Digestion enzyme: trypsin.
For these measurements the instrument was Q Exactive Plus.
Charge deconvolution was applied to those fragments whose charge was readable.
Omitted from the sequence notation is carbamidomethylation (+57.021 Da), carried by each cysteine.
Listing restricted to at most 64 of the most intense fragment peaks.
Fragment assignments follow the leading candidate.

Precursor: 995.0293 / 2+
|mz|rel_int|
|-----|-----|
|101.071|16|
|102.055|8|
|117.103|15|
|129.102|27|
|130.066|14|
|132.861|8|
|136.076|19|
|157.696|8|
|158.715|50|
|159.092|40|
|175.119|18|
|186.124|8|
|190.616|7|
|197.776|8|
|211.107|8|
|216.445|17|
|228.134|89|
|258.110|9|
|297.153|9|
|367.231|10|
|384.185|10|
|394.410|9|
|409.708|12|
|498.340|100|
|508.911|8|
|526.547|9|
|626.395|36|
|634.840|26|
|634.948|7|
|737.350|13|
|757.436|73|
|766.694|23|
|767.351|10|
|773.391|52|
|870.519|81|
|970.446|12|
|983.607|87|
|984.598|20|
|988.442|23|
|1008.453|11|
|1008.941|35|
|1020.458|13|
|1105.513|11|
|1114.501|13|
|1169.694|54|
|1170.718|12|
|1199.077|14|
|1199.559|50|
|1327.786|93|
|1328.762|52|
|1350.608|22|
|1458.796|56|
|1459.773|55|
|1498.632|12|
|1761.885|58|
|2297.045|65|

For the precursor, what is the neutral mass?
It comes to 1988.044 Da, via (m/z − 1.00728) × 2.

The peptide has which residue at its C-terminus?
Arginine, symbol R.

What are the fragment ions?
175.119 y1, 498.340 y4, 626.395 y5, 757.436 y6, 870.519 y7, 983.607 y8, 1169.694 y10, 1327.786 y12, 1458.796 y13, 228.134 b2, 211.107 b2-NH3, 297.153 b3-H2O, 384.185 b4-H2O, 988.442 b10-H2O, 101.071 imm Q, 102.055 imm E

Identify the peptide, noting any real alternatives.
VQSSEMGTSVLIMQPILR (prob. 0.99)

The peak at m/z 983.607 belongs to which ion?
That's y8 at m/z 983.607, in other words the last 8 residues (LIMQPILR), charge 1+.

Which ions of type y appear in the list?
y1, y4, y5, y6, y7, y8, y10, y12 and y13.

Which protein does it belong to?
Inositol 1,4,5-trisphosphate-gated calcium channel ITPR3 (ITPR3, Q14573), residues 1858 to 1875.

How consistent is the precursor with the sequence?
Calculation gives m/z 995.0290, hence an error of +0.3 ppm.